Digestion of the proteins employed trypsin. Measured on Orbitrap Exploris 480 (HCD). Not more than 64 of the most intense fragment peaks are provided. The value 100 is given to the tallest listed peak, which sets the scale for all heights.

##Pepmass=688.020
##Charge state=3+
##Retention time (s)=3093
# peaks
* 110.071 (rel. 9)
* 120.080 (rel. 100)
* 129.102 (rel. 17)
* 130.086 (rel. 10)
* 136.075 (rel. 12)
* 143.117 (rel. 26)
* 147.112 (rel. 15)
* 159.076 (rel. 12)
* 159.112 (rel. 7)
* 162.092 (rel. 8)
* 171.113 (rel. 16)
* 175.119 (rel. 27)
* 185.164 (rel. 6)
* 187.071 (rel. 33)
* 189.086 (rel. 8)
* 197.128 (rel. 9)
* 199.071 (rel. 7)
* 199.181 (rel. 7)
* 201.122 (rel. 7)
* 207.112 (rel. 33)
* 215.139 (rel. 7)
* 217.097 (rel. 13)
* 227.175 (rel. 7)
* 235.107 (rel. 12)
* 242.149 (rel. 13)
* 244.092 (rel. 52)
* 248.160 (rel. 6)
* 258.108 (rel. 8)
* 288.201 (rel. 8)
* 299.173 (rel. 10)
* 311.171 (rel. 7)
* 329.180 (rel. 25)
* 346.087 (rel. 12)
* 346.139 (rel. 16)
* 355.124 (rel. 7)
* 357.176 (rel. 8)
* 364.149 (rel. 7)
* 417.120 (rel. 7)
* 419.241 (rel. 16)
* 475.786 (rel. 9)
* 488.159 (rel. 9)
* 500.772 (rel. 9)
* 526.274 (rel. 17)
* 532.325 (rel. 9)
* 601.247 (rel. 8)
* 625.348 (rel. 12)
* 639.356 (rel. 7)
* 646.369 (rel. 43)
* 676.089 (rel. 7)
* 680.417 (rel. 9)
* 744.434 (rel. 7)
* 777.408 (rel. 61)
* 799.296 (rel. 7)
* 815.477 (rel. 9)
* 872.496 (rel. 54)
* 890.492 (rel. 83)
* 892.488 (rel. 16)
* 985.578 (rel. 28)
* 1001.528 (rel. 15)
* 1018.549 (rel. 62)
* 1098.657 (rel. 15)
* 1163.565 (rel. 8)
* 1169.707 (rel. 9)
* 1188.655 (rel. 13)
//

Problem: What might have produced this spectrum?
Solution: FSELDDDAALIGAFHLVTK
ID confidence: 0.99
Alternative assignments: nothing close

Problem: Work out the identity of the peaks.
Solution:
* 147.11 = y1
* 248.16 = y2
* 744.43 = y6
* 815.48 = y7
* 872.50 = y8
* 985.58 = y9
* 1098.66 = y10
* 1169.71 = y11
* 235.11 = b2
* 364.15 = b3
* 129.10 = y1-H2O
* 130.09 = y1-NH3
* 217.10 = b2-H2O
* 346.14 = b3-H2O
* 207.11 = a2
* 242.15 = IGA internal
* 258.11 = DAA internal
* 346.09 = DDD internal
* 110.07 = imm H
* 120.08 = imm F

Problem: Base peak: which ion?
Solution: Peak at m/z 120.080, assigned imm F: the immonium ion of phenylalanine.